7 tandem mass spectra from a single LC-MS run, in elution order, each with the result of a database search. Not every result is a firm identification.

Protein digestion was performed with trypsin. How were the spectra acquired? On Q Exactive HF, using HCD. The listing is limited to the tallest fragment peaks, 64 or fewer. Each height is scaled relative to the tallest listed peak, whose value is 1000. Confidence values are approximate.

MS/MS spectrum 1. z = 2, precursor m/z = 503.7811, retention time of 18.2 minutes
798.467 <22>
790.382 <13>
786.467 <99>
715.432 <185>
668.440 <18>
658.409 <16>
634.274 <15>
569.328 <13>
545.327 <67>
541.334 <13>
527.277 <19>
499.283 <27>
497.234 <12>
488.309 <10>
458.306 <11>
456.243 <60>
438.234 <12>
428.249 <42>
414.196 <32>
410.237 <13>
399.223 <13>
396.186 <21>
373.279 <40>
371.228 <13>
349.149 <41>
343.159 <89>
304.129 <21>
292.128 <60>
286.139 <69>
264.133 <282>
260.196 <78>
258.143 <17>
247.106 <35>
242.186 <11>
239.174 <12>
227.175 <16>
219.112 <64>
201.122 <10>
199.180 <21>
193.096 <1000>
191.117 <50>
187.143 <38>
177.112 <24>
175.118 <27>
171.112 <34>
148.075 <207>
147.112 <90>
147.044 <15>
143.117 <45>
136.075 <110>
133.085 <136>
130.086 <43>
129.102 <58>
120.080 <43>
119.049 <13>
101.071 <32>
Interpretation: [+57.0215]-YAGIGDIIK
Est. probability: 85%
Close rivals: none in contention
Modified residues: carbamidomethylation on the N-terminus
Explained intensity: 70%
Backbone bonds with an ion: 8 of 8
Measured neutral mass: 1005.548 Da
Order not fixed by the main ion series: none
Assignments:
798.467 <22> = n/a
790.382 <13> = n/a
786.467 <99> = y8
715.432 <185> = y7
668.440 <18> = n/a
658.409 <16> = y6
634.274 <15> = b6
569.328 <13> = n/a
545.327 <67> = y5
541.334 <13> = n/a
527.277 <19> = n/a
499.283 <27> = n/a
497.234 <12> = n/a
488.309 <10> = y4
458.306 <11> = n/a
456.243 <60> = n/a
438.234 <12> = n/a
428.249 <42> = n/a
414.196 <32> = n/a
410.237 <13> = n/a
399.223 <13> = internal IGDI
396.186 <21> = n/a
373.279 <40> = y3
371.228 <13> = n/a
349.149 <41> = b3
343.159 <89> = internal GIGD
304.129 <21> = n/a
292.128 <60> = b2
286.139 <69> = internal IGD
264.133 <282> = a2
260.196 <78> = y2
258.143 <17> = n/a
247.106 <35> = n/a
242.186 <11> = y2-H2O
239.174 <12> = n/a
227.175 <16> = internal II
219.112 <64> = n/a
201.122 <10> = n/a
199.180 <21> = internal II-CO
193.096 <1000> = a1
191.117 <50> = n/a
187.143 <38> = n/a
177.112 <24> = n/a
175.118 <27> = n/a
171.112 <34> = internal GI
148.075 <207> = n/a
147.112 <90> = y1
147.044 <15> = n/a
143.117 <45> = internal GI-CO
136.075 <110> = Y immonium
133.085 <136> = n/a
130.086 <43> = y1-NH3
129.102 <58> = y1-H2O
120.080 <43> = n/a
119.049 <13> = n/a
101.071 <32> = n/a

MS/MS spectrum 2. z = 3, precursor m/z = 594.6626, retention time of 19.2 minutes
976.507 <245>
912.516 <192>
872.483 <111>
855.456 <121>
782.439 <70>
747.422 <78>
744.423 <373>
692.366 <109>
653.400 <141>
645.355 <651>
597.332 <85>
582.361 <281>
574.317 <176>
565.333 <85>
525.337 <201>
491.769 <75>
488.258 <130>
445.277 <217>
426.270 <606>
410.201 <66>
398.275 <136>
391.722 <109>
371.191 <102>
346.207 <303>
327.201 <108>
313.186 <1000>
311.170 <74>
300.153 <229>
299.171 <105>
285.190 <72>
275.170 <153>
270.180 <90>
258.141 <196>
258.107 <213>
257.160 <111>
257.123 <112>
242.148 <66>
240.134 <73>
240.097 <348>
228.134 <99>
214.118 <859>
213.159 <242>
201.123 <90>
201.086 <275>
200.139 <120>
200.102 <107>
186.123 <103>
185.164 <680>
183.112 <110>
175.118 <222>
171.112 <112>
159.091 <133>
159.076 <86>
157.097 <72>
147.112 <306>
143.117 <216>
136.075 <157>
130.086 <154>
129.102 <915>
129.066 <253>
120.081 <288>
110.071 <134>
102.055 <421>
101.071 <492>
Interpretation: [+57.0215]-VGVIVGAEQQVAEVAQK
Est. probability: 90%
Close rivals: none in contention
Modified residues: carbamidomethylation on the N-terminus
Explained intensity: 81%
Backbone bonds with an ion: 16 of 16
Measured neutral mass: 1780.966 Da
Order not fixed by the main ion series: none
Assignments:
976.507 <245> = n/a
912.516 <192> = n/a
872.483 <111> = y8
855.456 <121> = y8-NH3
782.439 <70> = b8
747.422 <78> = n/a
744.423 <373> = y7
692.366 <109> = n/a
653.400 <141> = b7
645.355 <651> = y6
597.332 <85> = n/a
582.361 <281> = b6
574.317 <176> = y5
565.333 <85> = n/a
525.337 <201> = b5
491.769 <75> = y9-H2O(2+)
488.258 <130> = n/a
445.277 <217> = y4
426.270 <606> = b4
410.201 <66> = n/a
398.275 <136> = a4
391.722 <109> = n/a
371.191 <102> = internal AEVA
346.207 <303> = y3
327.201 <108> = n/a
313.186 <1000> = b3
311.170 <74> = n/a
300.153 <229> = internal VAE
299.171 <105> = internal QVA
285.190 <72> = a3
275.170 <153> = y2
270.180 <90> = internal GVI
258.141 <196> = y2-NH3
258.107 <213> = internal EQ
257.160 <111> = y2-H2O
257.123 <112> = internal QQ
242.148 <66> = n/a
240.134 <73> = n/a
240.097 <348> = internal EQ-H2O
228.134 <99> = internal QV
214.118 <859> = b2
213.159 <242> = internal VI
201.123 <90> = n/a
201.086 <275> = internal AE
200.139 <120> = internal QV-CO
200.102 <107> = internal AQ
186.123 <103> = a2
185.164 <680> = internal VI-CO
183.112 <110> = n/a
175.118 <222> = n/a
171.112 <112> = internal VA
159.091 <133> = n/a
159.076 <86> = n/a
157.097 <72> = b1
147.112 <306> = y1
143.117 <216> = internal VA-CO
136.075 <157> = n/a
130.086 <154> = y1-NH3
129.102 <915> = a1
129.066 <253> = internal GA
120.081 <288> = n/a
110.071 <134> = n/a
102.055 <421> = E immonium
101.071 <492> = Q immonium

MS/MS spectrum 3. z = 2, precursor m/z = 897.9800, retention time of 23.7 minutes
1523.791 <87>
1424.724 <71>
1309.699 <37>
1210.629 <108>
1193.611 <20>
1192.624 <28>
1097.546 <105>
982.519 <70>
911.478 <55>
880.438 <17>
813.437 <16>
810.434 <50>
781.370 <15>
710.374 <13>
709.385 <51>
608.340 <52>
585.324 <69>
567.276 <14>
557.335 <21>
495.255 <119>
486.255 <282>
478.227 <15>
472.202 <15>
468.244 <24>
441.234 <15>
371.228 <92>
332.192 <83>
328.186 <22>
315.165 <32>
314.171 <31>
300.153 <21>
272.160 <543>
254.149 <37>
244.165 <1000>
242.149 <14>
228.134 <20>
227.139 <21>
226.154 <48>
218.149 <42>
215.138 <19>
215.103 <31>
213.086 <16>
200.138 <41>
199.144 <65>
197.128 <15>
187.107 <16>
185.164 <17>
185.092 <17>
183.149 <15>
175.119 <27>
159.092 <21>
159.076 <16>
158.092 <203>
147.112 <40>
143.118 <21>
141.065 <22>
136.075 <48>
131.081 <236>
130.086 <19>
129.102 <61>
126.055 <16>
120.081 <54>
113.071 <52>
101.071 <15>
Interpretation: [+57.0215]-TIVDVLDATTTLYNAK
Est. probability: 85%
Close rivals: none in contention
Modified residues: carbamidomethylation on the N-terminus
Explained intensity: 83%
Backbone bonds with an ion: 15 of 15
Measured neutral mass: 1793.945 Da
Order not fixed by the main ion series: none
Assignments:
1523.791 <87> = y14
1424.724 <71> = y13
1309.699 <37> = y12
1210.629 <108> = y11
1193.611 <20> = y11-NH3
1192.624 <28> = y11-H2O
1097.546 <105> = y10
982.519 <70> = y9
911.478 <55> = y8
880.438 <17> = n/a
813.437 <16> = b7
810.434 <50> = y7
781.370 <15> = n/a
710.374 <13> = n/a
709.385 <51> = y6
608.340 <52> = y5
585.324 <69> = b5
567.276 <14> = n/a
557.335 <21> = n/a
495.255 <119> = y4
486.255 <282> = b4
478.227 <15> = y4-NH3
472.202 <15> = n/a
468.244 <24> = b4-H2O
441.234 <15> = n/a
371.228 <92> = b3
332.192 <83> = y3
328.186 <22> = internal IVD
315.165 <32> = y3-NH3
314.171 <31> = internal VDV
300.153 <21> = internal LDA
272.160 <543> = b2
254.149 <37> = b2-H2O
244.165 <1000> = a2
242.149 <14> = n/a
228.134 <20> = n/a
227.139 <21> = n/a
226.154 <48> = n/a
218.149 <42> = y2
215.138 <19> = internal TL
215.103 <31> = internal VD
213.086 <16> = n/a
200.138 <41> = y2-H2O
199.144 <65> = n/a
197.128 <15> = internal TL-H2O
187.107 <16> = internal VD-CO
185.164 <17> = n/a
185.092 <17> = n/a
183.149 <15> = n/a
175.119 <27> = n/a
159.092 <21> = n/a
159.076 <16> = b1
158.092 <203> = n/a
147.112 <40> = y1
143.118 <21> = n/a
141.065 <22> = n/a
136.075 <48> = Y immonium
131.081 <236> = a1
130.086 <19> = y1-NH3
129.102 <61> = y1-H2O
126.055 <16> = n/a
120.081 <54> = n/a
113.071 <52> = n/a
101.071 <15> = n/a

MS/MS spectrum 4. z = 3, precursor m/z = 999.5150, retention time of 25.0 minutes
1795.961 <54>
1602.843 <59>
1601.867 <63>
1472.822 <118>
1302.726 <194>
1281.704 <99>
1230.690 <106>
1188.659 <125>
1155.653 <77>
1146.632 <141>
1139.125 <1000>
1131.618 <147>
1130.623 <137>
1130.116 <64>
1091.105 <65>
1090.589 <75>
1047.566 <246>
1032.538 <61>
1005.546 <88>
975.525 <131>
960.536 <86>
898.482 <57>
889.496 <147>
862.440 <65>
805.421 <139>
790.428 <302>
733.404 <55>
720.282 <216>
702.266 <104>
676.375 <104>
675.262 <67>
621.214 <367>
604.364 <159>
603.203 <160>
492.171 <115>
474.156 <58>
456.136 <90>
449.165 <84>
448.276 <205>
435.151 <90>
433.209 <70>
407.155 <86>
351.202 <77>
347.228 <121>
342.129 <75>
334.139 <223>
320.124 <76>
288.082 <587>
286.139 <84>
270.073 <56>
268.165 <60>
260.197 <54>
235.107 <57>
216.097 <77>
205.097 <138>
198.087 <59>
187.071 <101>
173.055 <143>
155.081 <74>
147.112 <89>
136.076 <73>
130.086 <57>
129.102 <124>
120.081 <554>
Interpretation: N[+0.9840]GDFGEVPGITLGHEGIGVVSAVGEGVTSLK
Est. probability: 90%
Close rivals: none in contention
Modified residues: deamidation on N1
Explained intensity: 82%
Backbone bonds with an ion: 23 of 30
Measured neutral mass: 2995.523 Da
Order not fixed by the main ion series: N1-G2, G9-I10, T11-L12, G13-H14, G16-I17, G18-V19, G26-V27
Assignments:
1795.961 <54> = y19
1602.843 <59> = n/a
1601.867 <63> = y17
1472.822 <118> = y16
1302.726 <194> = y14
1281.704 <99> = n/a
1230.690 <106> = n/a
1188.659 <125> = y25(2+)
1155.653 <77> = n/a
1146.632 <141> = y12
1139.125 <1000> = y24(2+)
1131.618 <147> = n/a
1130.623 <137> = y24-H2O(2+) isotope
1130.116 <64> = y24-H2O(2+)
1091.105 <65> = n/a
1090.589 <75> = y23(2+)
1047.566 <246> = y11
1032.538 <61> = n/a
1005.546 <88> = y21(2+)
975.525 <131> = n/a
960.536 <86> = y10
898.482 <57> = y19(2+)
889.496 <147> = y9
862.440 <65> = n/a
805.421 <139> = n/a
790.428 <302> = y8
733.404 <55> = y7
720.282 <216> = b7
702.266 <104> = b7-H2O
676.375 <104> = n/a
675.262 <67> = n/a
621.214 <367> = b6
604.364 <159> = y6
603.203 <160> = b6-H2O
492.171 <115> = b5
474.156 <58> = b5-H2O
456.136 <90> = n/a
449.165 <84> = internal DFGE
448.276 <205> = y4
435.151 <90> = b4
433.209 <70> = internal FGEV
407.155 <86> = a4
351.202 <77> = n/a
347.228 <121> = y3
342.129 <75> = n/a
334.139 <223> = internal FGE
320.124 <76> = internal GDF
288.082 <587> = b3
286.139 <84> = internal GEV
270.073 <56> = b3-H2O
268.165 <60> = internal PGI
260.197 <54> = y2
235.107 <57> = n/a
216.097 <77> = n/a
205.097 <138> = internal FG
198.087 <59> = n/a
187.071 <101> = internal GE
173.055 <143> = b2
155.081 <74> = internal PG
147.112 <89> = y1
136.076 <73> = n/a
130.086 <57> = y1-NH3
129.102 <124> = y1-H2O
120.081 <554> = F immonium

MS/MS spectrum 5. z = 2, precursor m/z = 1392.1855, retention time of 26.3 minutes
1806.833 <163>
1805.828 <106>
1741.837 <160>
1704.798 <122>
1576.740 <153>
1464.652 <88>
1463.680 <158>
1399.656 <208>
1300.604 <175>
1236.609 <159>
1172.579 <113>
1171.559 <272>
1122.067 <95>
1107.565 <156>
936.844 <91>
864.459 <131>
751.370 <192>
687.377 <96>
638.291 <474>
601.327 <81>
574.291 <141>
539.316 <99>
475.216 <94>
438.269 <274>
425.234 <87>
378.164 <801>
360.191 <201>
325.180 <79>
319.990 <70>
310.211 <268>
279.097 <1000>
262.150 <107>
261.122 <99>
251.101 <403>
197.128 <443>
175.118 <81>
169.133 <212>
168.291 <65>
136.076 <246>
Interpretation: DYVYPVLQTGALYEGSYLLGTSM[+15.9949]AR
Est. probability: 99%
Close rivals: none in contention
Modified residues: oxidation on M23
Explained intensity: 79%
Backbone bonds with an ion: 12 of 24
Measured neutral mass: 2782.356 Da
Order not fixed by the main ion series: D1-Y2, V6-T9, G10-A11, G15-Y17, L19-A24
Assignments:
1806.833 <163> = n/a
1805.828 <106> = n/a
1741.837 <160> = n/a
1704.798 <122> = y16
1576.740 <153> = y14
1464.652 <88> = n/a
1463.680 <158> = y13
1399.656 <208> = n/a
1300.604 <175> = y12
1236.609 <159> = y12-CH4SO
1172.579 <113> = n/a
1171.559 <272> = y11
1122.067 <95> = y21(2+)
1107.565 <156> = n/a
936.844 <91> = n/a
864.459 <131> = y8
751.370 <192> = y7
687.377 <96> = y7-CH4SO
638.291 <474> = b5
601.327 <81> = n/a
574.291 <141> = y6-CH4SO
539.316 <99> = internal PVLQT
475.216 <94> = n/a
438.269 <274> = internal PVLQ
425.234 <87> = n/a
378.164 <801> = b3
360.191 <201> = internal VYP
325.180 <79> = n/a
319.990 <70> = n/a
310.211 <268> = internal PVL
279.097 <1000> = b2
262.150 <107> = n/a
261.122 <99> = internal YP
251.101 <403> = a2
197.128 <443> = internal PV
175.118 <81> = y1
169.133 <212> = internal PV-CO
168.291 <65> = n/a
136.076 <246> = Y immonium

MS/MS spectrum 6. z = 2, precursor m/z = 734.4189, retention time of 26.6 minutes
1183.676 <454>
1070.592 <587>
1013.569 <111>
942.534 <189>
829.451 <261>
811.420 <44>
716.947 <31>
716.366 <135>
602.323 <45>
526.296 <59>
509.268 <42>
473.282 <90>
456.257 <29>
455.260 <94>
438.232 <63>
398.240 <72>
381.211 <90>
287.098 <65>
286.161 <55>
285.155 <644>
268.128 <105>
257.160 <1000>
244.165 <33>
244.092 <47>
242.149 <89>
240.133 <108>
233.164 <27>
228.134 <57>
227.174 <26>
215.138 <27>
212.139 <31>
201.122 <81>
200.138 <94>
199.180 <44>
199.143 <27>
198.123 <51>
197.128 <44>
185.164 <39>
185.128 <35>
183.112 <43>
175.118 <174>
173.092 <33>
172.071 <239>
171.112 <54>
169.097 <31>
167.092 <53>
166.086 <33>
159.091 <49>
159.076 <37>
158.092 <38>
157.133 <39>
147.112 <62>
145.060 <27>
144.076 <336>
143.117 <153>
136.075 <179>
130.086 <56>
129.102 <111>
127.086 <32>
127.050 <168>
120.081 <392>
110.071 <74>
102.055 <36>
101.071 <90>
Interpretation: [+57.0215]-NLLGAILNEGGLAR
Est. probability: 55%
Close rivals: none in contention
Measured neutral mass: 1466.823 Da
Assignments:
1183.676 <454> = y12
1070.592 <587> = y11
1013.569 <111> = y10
942.534 <189> = y9
829.451 <261> = y8
811.420 <44> = n/a
716.947 <31> = n/a
716.366 <135> = y7
602.323 <45> = y6
526.296 <59> = b5
509.268 <42> = b5-NH3
473.282 <90> = y5
456.257 <29> = y5-NH3
455.260 <94> = b4
438.232 <63> = b4-NH3
398.240 <72> = b3
381.211 <90> = b3-NH3
287.098 <65> = n/a
286.161 <55> = n/a
285.155 <644> = b2
268.128 <105> = b2-NH3
257.160 <1000> = a2
244.165 <33> = n/a
244.092 <47> = internal NE
242.149 <89> = internal LGA
240.133 <108> = n/a
233.164 <27> = n/a
228.134 <57> = internal LN
227.174 <26> = internal LL
215.138 <27> = n/a
212.139 <31> = n/a
201.122 <81> = n/a
200.138 <94> = internal LN-CO
199.180 <44> = internal LL-CO
199.143 <27> = n/a
198.123 <51> = n/a
197.128 <44> = n/a
185.164 <39> = n/a
185.128 <35> = internal AI
183.112 <43> = n/a
175.118 <174> = y1
173.092 <33> = n/a
172.071 <239> = b1
171.112 <54> = internal LG
169.097 <31> = n/a
167.092 <53> = n/a
166.086 <33> = n/a
159.091 <49> = n/a
159.076 <37> = n/a
158.092 <38> = y1-NH3
157.133 <39> = internal AI-CO
147.112 <62> = n/a
145.060 <27> = n/a
144.076 <336> = a1
143.117 <153> = internal LG-CO
136.075 <179> = n/a
130.086 <56> = n/a
129.102 <111> = n/a
127.086 <32> = n/a
127.050 <168> = n/a
120.081 <392> = n/a
110.071 <74> = n/a
102.055 <36> = E immonium
101.071 <90> = n/a

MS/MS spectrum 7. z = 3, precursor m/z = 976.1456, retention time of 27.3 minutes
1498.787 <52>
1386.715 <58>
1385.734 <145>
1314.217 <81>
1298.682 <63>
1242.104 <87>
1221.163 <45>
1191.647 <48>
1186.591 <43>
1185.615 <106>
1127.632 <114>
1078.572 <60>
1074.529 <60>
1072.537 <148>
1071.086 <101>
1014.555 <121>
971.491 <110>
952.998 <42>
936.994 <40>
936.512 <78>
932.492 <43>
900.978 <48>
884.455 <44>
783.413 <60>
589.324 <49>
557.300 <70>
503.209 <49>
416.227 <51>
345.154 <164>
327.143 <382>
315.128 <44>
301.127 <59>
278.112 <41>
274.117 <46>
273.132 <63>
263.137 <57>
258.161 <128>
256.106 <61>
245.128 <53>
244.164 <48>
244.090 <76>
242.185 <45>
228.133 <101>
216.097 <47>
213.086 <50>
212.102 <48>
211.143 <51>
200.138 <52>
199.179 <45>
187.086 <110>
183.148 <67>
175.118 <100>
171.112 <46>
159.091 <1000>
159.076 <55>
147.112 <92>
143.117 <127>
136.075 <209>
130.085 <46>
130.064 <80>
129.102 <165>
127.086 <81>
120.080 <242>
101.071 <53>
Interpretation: ASWVGDYNEASTFLSLLTSTH[+57.0215]SGNIAK
Est. probability: 90%
Close rivals: none in contention
Modified residues: carbamidomethylation on H21
Explained intensity: 60%
Backbone bonds with an ion: 13 of 26
Measured neutral mass: 2925.415 Da
Order not fixed by the main ion series: A1-S2, G5-E9, A10-L14, S22-A26
Assignments:
1498.787 <52> = n/a
1386.715 <58> = n/a
1385.734 <145> = y13
1314.217 <81> = n/a
1298.682 <63> = y12
1242.104 <87> = y23(2+)
1221.163 <45> = n/a
1191.647 <48> = n/a
1186.591 <43> = n/a
1185.615 <106> = y11
1127.632 <114> = n/a
1078.572 <60> = n/a
1074.529 <60> = n/a
1072.537 <148> = y10
1071.086 <101> = n/a
1014.555 <121> = n/a
971.491 <110> = y9
952.998 <42> = y18(2+)
936.994 <40> = n/a
936.512 <78> = n/a
932.492 <43> = n/a
900.978 <48> = n/a
884.455 <44> = y8
783.413 <60> = y7
589.324 <49> = y6
557.300 <70> = n/a
503.209 <49> = n/a
416.227 <51> = n/a
345.154 <164> = b3
327.143 <382> = b3-H2O
315.128 <44> = internal NEA
301.127 <59> = n/a
278.112 <41> = internal YN
274.117 <46> = internal SW
273.132 <63> = n/a
263.137 <57> = n/a
258.161 <128> = n/a
256.106 <61> = internal SW-H2O
245.128 <53> = n/a
244.164 <48> = n/a
244.090 <76> = internal NE
242.185 <45> = n/a
228.133 <101> = internal NI
216.097 <47> = internal NE-CO
213.086 <50> = n/a
212.102 <48> = n/a
211.143 <51> = n/a
200.138 <52> = y2-H2O
199.179 <45> = n/a
187.086 <110> = n/a
183.148 <67> = n/a
175.118 <100> = n/a
171.112 <46> = n/a
159.091 <1000> = W immonium
159.076 <55> = b2
147.112 <92> = y1
143.117 <127> = n/a
136.075 <209> = Y immonium
130.085 <46> = y1-NH3
130.064 <80> = n/a
129.102 <165> = y1-H2O
127.086 <81> = n/a
120.080 <242> = F immonium
101.071 <53> = n/a